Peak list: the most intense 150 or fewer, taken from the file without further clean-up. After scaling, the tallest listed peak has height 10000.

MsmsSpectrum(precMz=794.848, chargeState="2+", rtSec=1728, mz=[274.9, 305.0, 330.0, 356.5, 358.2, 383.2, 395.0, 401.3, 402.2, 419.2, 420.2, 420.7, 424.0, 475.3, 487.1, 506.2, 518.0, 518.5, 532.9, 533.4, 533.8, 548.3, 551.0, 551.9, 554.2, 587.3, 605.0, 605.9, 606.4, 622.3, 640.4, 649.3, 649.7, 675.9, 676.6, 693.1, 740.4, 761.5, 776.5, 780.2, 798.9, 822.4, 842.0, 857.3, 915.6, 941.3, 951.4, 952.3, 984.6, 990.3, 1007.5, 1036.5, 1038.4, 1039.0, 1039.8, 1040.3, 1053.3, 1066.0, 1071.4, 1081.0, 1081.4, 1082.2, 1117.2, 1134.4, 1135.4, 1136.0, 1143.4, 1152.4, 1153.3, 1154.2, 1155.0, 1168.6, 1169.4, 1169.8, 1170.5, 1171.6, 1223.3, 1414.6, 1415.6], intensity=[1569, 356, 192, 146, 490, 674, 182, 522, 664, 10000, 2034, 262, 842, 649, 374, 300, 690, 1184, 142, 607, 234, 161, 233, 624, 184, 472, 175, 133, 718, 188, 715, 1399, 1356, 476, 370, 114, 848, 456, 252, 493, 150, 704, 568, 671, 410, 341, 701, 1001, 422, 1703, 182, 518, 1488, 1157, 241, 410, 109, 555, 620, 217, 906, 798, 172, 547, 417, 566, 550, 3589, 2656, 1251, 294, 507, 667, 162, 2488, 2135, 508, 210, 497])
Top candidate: AGYQMSC(+57.02)DASVPFR
Match confidence: 99%
Modified residues: carbamidomethylation on C7; Chemical formula: C67H101N19O22S2; Theoretical neutral mass: 1587.6810 Da; Cleavages seen: 7 of 13; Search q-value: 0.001; Neutral mass: 1587.681 Da
What each peak is:
y(3)-H2O	401.3
y(3)	419.2
b(4)	420.2
y(4)	518.5
y(5)-H2O	587.3
y(11)++	649.3
b(7)-H2O	780.2
y(8)	951.4
y(9)	1038.4
b(10)	1071.4
b(11)-H2O	1152.4
b(11)-H2O M+1	1153.3
b(11)	1170.5
b(11) M+1	1171.6
b(13)	1414.6

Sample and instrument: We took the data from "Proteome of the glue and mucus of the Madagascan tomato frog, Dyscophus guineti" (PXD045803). Source organism: Dyscophus guineti. The study asks which proteins give the defensive skin glue of the tomato frog Dyscophus guineti its adhesive properties. Glue (dorsal skin adhesive secretion) and mucus (limb skin secretion) from three adult frogs were compared by label-free shotgun proteomics, searched against a dorsal skin transcriptome. Sample conditions: time: adult. The enzyme used for digestion was trypsin. Run on Q Exactive. The fragment scans are low resolution (about ±0.5 m/z).